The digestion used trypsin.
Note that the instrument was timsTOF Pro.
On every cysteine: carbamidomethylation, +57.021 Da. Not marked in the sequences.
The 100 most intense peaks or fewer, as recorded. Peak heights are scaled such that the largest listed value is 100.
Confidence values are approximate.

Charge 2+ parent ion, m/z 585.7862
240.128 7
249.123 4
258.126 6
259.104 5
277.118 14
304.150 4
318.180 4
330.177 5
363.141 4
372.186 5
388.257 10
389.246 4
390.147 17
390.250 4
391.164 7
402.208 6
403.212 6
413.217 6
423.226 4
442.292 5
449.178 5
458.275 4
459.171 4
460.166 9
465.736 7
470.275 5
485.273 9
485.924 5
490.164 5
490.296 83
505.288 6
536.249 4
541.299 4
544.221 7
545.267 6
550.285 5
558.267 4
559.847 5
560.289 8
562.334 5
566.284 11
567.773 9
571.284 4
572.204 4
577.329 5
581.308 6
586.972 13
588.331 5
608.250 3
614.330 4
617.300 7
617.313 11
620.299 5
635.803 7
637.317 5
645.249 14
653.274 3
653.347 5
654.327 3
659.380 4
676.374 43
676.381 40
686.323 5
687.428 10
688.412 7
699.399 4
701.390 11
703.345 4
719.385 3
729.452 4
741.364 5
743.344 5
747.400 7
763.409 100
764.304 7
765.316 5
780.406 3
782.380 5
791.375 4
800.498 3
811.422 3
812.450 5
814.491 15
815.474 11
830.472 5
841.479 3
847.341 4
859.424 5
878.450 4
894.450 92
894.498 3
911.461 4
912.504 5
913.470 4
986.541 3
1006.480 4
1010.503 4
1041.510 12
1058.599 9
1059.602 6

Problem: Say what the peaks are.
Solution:
763.409 y6
894.450 y7
490.296 y4
676.381 y5
390.147 b3-H2O
277.118 b2
1041.510 y8
764.304 b6-H2O
330.177 y5-NH3 2+
259.104 b2-H2O
249.123 a2
389.246 y3

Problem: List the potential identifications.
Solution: EFMSWTTLR - near certain, 99%

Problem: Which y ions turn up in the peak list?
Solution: y3, y4, y5, y6, y7 and y8.

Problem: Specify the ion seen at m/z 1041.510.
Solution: The ion y8 accounts for m/z 1041.510: the last 8 residues (FMSWTTLR), charge 1+.

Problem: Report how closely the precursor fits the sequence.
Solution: By calculation the m/z is 585.7842, which means an error of +3.3 ppm.